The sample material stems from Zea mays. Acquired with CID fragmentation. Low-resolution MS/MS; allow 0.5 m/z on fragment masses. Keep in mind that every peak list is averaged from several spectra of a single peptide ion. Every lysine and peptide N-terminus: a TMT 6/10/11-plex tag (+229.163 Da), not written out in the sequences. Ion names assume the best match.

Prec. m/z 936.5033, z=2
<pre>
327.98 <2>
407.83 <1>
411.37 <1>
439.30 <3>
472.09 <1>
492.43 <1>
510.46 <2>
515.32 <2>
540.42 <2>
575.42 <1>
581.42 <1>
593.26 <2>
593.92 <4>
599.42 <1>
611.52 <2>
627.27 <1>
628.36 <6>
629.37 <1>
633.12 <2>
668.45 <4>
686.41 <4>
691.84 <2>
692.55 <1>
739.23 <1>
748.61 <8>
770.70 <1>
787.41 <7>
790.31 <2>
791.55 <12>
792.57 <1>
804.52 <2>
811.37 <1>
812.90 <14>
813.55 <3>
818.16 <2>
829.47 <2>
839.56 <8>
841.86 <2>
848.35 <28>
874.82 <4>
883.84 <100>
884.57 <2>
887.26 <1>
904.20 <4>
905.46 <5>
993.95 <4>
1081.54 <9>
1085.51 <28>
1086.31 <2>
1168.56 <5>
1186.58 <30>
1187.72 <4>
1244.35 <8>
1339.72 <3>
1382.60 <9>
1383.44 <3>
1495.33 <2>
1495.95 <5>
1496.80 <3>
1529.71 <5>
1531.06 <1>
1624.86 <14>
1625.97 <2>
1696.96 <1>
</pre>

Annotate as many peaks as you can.
1186.58  b8
1085.51  b7
1624.86  b12
791.55  b5
1081.54  y10
1382.60  b10
787.41  y8
628.36  b4
1529.71  y14
1168.56  b8-18
1495.95  b11
686.41  y7
1187.72  b8 M+1
668.45  y7-18
1496.80  b11 M+1
1339.72  y12-18
1383.44  b10 M+1
515.32  b3
1625.97  b12 M+1
629.37  b4 M+1
792.57  b5 M+1

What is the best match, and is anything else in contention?
LGDIYFFTPVLEAAS [near certain, 99%]